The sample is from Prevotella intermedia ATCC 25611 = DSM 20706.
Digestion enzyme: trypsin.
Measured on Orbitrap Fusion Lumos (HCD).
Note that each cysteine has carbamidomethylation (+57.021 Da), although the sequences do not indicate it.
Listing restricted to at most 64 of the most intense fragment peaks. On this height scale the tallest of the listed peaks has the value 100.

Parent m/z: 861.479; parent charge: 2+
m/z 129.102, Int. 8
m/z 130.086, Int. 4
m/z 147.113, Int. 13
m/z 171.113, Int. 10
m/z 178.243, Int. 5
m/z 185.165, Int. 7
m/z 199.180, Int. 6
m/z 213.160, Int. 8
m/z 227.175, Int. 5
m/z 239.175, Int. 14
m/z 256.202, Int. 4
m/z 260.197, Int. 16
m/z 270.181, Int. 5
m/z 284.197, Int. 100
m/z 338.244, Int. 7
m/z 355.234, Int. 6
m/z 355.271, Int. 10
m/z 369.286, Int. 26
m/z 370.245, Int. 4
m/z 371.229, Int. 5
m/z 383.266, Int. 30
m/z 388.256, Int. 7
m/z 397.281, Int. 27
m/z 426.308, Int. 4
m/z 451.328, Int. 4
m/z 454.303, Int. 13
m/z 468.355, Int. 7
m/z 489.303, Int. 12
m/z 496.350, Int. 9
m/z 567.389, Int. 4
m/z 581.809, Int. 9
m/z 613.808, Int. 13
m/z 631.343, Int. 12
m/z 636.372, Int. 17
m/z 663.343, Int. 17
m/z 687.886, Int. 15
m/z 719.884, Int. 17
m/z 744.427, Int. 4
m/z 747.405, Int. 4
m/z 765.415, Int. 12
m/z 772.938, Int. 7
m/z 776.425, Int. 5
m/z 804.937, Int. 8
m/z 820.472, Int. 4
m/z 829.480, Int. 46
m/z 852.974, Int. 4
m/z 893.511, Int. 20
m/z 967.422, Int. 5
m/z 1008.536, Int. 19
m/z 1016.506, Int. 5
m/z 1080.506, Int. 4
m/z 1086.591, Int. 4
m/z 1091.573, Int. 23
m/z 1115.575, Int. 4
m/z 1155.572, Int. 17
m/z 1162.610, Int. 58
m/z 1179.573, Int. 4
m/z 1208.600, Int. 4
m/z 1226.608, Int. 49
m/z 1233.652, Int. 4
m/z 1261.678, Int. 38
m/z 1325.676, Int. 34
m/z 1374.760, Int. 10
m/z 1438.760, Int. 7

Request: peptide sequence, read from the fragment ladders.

Precursor m/z = 861.479, charge = 2+, neutral mass = 1720.943 Da.

y series, read from the C-terminus, starting from water plus a proton (19.018):
y1 147.113: +128.095 = K
y2 260.197: +113.084 = L/I
y3 388.256: +128.059 = Q
y4 489.303: +101.047 = T
y5 636.372: +147.069 = F
y6 765.415: +129.043 = E
y7 893.511: +128.096 = K
y8 1008.536: +115.025 = D
y9 1155.572: +147.036 = M(+15.99)
y10 1226.608: +71.036 = A
y11 1325.676: +99.068 = V
y12 1438.760: +113.084 = L/I
Gap from the last y ion to MH+: 283.19 = a gap, left open

Beginning at a proton (1.007), read the b ions from the N-terminus:
b2 171.113: +170.106 = possibly A + V, or G + L/I
b3 284.197: +113.084 = L/I
b4 397.281: +113.084 = L/I
b5 496.350: +99.069 = V
b6 567.389: +71.039 = A
b ion 1086.591: +519.202 = a gap, left open
b ion 1233.652: +147.061 = F

Reading, N- to C-terminus: {170.106}LLVAM[+15.9949]DKEFTQLK (unresolved stretches are given as masses). Read L as L or I.

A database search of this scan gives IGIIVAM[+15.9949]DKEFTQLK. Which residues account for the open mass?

Gap 170.106 -> IG (170.106)
Calculated mass 1720.943 Da; observed 1720.943 Da.

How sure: 0.99
Interpreted peaks: 284.197 -> b(3) | 1162.610 -> y(10)-64 | 1226.608 -> y(10) | 829.480 -> p-64^2+ | 1261.678 -> y(11)-64 | 1325.676 -> y(11) | 383.266 -> GIIV internal | 397.281 -> b(4) | 369.286 -> a(4) | 1091.573 -> y(9)-64 | 893.511 -> y(7) | 1008.536 -> y(8) | 719.884 -> y(12)^2+ | 636.372 -> y(5) | 663.343 -> y(11)^2+ | 1155.572 -> y(9) | 260.197 -> y(2) | 687.886 -> y(12)-64^2+ | 613.808 -> y(10)^2+ | 147.113 -> y(1) | 489.303 -> y(4) | 765.415 -> y(6) | 631.343 -> y(11)-64^2+ | 171.113 -> b(2) | 1374.760 -> y(12)-64 | 581.809 -> y(10)-64^2+ | 496.350 -> b(5) | 804.937 -> y(14)^2+ | 129.102 -> y(1)-18 | 213.160 -> IV internal | 185.165 -> IV-28 internal | 1438.760 -> y(12) | 468.355 -> a(5) | 388.256 -> y(3) | 772.938 -> y(14)-64^2+ | 199.180 -> II-28 internal | 227.175 -> II internal | 371.229 -> y(3)-17 | 776.425 -> y(13)^2+ | 1233.652 -> b(11) | 747.405 -> y(6)-18 | 1208.600 -> y(10)-18 | 744.427 -> y(13)-64^2+ | 370.245 -> y(3)-18 | 1086.591 -> b(10) | 256.202 -> a(3) | 567.389 -> b(6) | 130.086 -> y(1)-17 | 852.974 -> p-17^2+